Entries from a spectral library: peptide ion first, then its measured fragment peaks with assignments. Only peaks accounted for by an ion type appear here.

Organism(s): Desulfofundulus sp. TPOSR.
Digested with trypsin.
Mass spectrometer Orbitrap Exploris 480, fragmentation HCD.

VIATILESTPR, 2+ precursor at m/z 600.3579
• 175.12 — 448 (y(1));
• 185.17 — 761 (a(2));
• 213.16 — 405 (b(2));
• 589.29 — 323 (y(5));
• 702.38 — 695 (y(6));
• 815.47 — 304 (y(7));
• 916.51 — 359 (y(8));
• 987.55 — 1000 (y(9))
Confidence: 99%